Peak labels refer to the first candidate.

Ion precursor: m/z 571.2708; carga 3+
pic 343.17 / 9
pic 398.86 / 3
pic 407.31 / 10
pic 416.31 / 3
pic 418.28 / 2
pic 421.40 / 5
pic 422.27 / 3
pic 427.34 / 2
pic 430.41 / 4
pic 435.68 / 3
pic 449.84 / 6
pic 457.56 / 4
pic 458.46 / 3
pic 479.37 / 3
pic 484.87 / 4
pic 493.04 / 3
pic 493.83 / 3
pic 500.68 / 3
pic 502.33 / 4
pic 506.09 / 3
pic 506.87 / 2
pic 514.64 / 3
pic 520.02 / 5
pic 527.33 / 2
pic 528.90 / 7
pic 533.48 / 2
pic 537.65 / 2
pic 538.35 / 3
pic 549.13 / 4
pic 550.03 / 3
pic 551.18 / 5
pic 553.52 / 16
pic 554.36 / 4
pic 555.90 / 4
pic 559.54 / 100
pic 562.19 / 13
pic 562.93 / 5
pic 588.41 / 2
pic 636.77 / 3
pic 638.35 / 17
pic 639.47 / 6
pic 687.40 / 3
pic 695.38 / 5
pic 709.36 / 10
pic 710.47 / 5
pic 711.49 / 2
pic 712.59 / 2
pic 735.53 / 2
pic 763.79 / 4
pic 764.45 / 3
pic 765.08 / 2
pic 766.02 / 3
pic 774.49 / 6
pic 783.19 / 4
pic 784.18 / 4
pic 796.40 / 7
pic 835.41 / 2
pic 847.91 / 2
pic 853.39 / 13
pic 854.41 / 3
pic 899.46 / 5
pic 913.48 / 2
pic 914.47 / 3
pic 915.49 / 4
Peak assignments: y5 at 638.35; y6 at 709.36; y7 at 796.40; y8 at 853.39; y5 iso1 at 639.47; y6 iso1 at 710.47; y8 iso1 at 854.41
Peptide matches:
* QYKEYFGSASEFQK (confidence 0.99)
Chemical formula: C79H110N18O25; Calculated monoisotopic mass: 1710.7890 Da; Intensity explained: 16%; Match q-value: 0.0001; Species: Staphylococcus aureus; Order not shown by the fragments: Q1-F6, S10-K14

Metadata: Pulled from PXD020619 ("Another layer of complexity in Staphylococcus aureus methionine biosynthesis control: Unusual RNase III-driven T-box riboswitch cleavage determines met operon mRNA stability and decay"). The sample originates from Staphylococcus aureus subsp. aureus str. Newman. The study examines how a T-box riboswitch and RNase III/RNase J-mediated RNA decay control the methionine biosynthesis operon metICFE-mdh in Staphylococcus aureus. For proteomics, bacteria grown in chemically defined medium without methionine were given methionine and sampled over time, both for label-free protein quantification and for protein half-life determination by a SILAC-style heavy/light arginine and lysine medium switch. Peptides were generated by digestion with trypsin. Fragmentation = CID. The fragment scans are low resolution (about ±0.5 m/z).